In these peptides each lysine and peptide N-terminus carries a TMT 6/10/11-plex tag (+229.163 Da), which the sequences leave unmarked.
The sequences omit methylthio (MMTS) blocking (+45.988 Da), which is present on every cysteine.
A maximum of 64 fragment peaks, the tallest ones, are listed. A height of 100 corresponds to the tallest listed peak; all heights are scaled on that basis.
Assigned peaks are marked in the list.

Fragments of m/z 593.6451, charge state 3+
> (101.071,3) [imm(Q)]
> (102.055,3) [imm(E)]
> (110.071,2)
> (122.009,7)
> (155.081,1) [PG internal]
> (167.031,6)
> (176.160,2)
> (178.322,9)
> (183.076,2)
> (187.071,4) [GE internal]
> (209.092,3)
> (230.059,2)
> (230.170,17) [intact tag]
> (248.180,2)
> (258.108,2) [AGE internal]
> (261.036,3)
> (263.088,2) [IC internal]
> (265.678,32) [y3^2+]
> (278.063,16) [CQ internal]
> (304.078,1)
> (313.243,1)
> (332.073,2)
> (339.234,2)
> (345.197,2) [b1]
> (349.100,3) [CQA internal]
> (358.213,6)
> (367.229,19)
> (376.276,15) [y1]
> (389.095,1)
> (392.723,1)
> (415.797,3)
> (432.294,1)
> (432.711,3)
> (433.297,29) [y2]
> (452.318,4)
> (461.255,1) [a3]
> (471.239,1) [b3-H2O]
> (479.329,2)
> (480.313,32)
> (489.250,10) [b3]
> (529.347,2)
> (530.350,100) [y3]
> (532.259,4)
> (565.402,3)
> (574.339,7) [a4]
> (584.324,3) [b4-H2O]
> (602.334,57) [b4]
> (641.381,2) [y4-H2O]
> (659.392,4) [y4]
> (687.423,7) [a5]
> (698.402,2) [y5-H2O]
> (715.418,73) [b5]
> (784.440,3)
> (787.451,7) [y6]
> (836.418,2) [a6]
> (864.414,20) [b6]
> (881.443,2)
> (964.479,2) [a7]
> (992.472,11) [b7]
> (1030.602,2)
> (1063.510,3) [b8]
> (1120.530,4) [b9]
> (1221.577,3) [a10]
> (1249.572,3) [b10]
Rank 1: DGSLICQAGEPGK
Conf.: 0.99
Monoisotopic mass: 1777.9108 Da; Error: +1.5 ppm; Bond coverage: 11 of 12; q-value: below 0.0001; From protein: Myomesin 2 (Myom2, Q14BI5); Location: 190-202; Observed mass: 1777.913 Da; Order not shown by the fragments: G2-S3

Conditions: Material from Mus musculus was analysed. Sample conditions: strain: C57BL/6J; material: quadriceps muscle; extract: TiO2 phosphopeptide enrichment (acetyl-lysine flow-through); sex: male; mixed groups: young, aged, aged + Corylin, pooled reference. Enzyme used for proteolysis: trypsin. Tandem mass spectra were obtained on Orbitrap Fusion Lumos.